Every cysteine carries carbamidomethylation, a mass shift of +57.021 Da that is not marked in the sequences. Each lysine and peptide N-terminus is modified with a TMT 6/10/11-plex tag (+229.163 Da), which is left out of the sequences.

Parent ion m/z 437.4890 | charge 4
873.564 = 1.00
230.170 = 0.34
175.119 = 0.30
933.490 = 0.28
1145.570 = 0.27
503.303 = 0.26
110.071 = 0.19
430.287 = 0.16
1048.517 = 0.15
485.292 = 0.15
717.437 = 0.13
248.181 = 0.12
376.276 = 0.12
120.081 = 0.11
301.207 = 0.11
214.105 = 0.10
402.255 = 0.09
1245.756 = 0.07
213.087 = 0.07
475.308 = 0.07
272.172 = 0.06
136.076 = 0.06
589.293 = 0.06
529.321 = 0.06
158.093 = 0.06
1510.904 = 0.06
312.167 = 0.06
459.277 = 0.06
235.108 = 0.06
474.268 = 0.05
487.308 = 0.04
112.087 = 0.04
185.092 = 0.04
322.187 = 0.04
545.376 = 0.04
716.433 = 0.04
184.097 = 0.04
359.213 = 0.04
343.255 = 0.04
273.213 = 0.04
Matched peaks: 112.09 -> imm. R-NH3, 120.08 -> imm. F, 158.09 -> y1-NH3+, 175.12 -> y1+, 230.17 -> intact tag, 272.17 -> y2+, 273.21 -> a1+, 301.21 -> b1+, 402.26 -> b2+, 475.31 -> a3+, 485.29 -> b3-H2O+, 503.30 -> b3+, 529.32 -> y4+, 933.49 -> y7+, 1048.52 -> y8+, 1145.57 -> y9+
ID: ATTVPDFQETRPR
Confidence: secure, 99%
Modifications: only the fixed ones | Theoretical neutral mass: 1745.9263 Da | Matched intensity: 47% | Bonds covered: 9 of 12 | Taxon: Homo sapiens | Order taken from the database: F7-E9, T10-R11

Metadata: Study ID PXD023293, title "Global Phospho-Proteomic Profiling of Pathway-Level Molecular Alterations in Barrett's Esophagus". Sample organism: Homo sapiens. Conditions of this sample: material: esophageal biopsy; multiplexed: Barrett's esophagus, paired adjacent normal and non-Barrett's control biopsies. The protease used was trypsin. Instrument = Q Exactive HF-X. Fragment m/z values are singly charged equivalents where a charge could be assigned, and as recorded otherwise.